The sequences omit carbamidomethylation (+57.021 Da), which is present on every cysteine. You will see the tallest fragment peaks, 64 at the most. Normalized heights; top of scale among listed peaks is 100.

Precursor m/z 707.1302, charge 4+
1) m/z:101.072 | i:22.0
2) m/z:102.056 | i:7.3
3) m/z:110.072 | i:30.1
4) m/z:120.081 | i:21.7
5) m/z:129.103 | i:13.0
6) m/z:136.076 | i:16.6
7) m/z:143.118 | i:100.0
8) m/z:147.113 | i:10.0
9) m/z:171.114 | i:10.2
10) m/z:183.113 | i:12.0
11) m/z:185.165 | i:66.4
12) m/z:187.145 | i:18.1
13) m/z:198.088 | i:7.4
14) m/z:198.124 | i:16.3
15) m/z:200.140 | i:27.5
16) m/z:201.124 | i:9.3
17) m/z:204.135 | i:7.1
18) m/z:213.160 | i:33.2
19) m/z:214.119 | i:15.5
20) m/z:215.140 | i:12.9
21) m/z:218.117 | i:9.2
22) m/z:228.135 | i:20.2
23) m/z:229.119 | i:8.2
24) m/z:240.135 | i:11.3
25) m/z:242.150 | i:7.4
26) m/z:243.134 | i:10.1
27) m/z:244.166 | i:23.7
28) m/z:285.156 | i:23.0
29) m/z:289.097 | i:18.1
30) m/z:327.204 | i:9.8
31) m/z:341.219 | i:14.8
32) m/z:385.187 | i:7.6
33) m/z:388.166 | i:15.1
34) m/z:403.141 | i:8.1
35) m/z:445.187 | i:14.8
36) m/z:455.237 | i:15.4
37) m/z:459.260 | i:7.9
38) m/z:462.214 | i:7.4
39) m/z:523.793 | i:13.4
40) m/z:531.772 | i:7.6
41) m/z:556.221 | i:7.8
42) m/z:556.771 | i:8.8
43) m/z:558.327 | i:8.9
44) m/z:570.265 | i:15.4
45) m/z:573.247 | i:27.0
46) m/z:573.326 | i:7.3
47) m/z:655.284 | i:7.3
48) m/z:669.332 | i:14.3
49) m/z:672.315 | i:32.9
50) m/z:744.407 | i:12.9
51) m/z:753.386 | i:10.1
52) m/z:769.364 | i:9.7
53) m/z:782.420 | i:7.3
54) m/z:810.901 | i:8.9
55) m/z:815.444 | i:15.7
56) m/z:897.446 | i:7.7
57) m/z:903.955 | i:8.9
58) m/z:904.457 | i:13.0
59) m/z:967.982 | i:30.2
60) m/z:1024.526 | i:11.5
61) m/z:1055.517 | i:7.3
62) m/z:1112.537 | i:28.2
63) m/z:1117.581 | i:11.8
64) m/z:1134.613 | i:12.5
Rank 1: VLQVLHQNNVELVNIGGTDIVDGNHK, fairly high, 90%
Formula: C122H201N37O40 | Precursor mass error: +3.0 ppm | Share of listed intensity explained: 36% | Bonds covered: 12 of 25 | Organism: Homo sapiens | Measured neutral mass: 2824.492 Da | Stretches of unproven order: V1-L2, V4-N9, E11-I15, G17-T18, G23-H25
Annotated peaks: 185.165 (a2) | 213.160 (b2) | 110.072 (imm H) | 1112.537 (y11) | 285.156 (NIG internal) | 101.072 (imm Q) | 228.135 (IGG internal) | 455.237 (y4) | 570.265 (y5) | 341.219 (b3) | 669.332 (y6) | 523.793 (b9++) | 129.103 (y1-H2O) | 147.113 (y1) | 327.204 (LVN internal) | 556.771 (y11++) | 897.446 (y8) | 782.420 (y7) | 102.056 (imm E) | 573.326 (b10++) | 1055.517 (y10)

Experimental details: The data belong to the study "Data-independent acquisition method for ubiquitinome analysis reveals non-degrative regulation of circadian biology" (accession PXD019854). In terms of species, the sample is from Homo sapiens. The study develops a data-independent acquisition workflow for antibody-enriched diGly (ubiquitin remnant) peptides and applies it to TNF signaling and the circadian ubiquitinome in human cell lines. Conditions of this sample: strain: U2OS; material: cells; treatment: MG132 (proteasome inhibitor); dose: 10 µM; time: 4 h; medium: DMEM with 10% fetal bovine serum; extract: diGly (K-ε-GG) antibody enrichment; fraction: pool P2. enzyme=trypsin. The peptide ions were fragmented by HCD; the mass spectrometer was Q Exactive.